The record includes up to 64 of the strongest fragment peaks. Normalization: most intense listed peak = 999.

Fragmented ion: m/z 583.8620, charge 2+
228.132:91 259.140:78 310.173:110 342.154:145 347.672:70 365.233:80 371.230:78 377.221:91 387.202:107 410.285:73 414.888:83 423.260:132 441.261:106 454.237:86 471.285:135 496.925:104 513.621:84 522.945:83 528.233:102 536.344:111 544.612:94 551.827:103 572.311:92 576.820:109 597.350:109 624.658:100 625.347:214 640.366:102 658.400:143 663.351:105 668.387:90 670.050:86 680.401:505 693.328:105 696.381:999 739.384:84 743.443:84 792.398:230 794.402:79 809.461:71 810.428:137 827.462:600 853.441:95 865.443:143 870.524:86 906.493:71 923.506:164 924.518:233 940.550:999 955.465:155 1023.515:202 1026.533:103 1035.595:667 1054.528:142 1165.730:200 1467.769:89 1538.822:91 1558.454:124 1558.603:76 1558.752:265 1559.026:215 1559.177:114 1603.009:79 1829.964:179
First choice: IILFGSLLYK (0.99)
PTMs: none
Monoisotopic mass: 1165.7111 Da
Precursor mass error: -1.4 ppm
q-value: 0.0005
Protein: Fanconi anemia group D2 protein homolog (Fancd2, Q80V62)
Residues: 448-457
Neutral mass: 1165.709 Da
Interpreted peaks: y2 +YK (310.173); y3 +L (423.260); y4 +L (536.344); y6 +GS (680.401); y7 +F (827.462); y8 +L (940.550); y7-H2O (809.461); y7-NH3 (810.428); int GSLL (371.230)

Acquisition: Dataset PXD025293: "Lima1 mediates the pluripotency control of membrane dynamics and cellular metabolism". The sample under study is from Mus musculus. Sample conditions: treatment: proximity-dependent biotinylation of Lima1 interactors; extract: anti-biotin antibody enrichment of biotinylated peptides. Digestion: trypsin. Spectra were acquired on timsTOF Pro. Charge deconvolution was applied to those fragments whose charge was readable.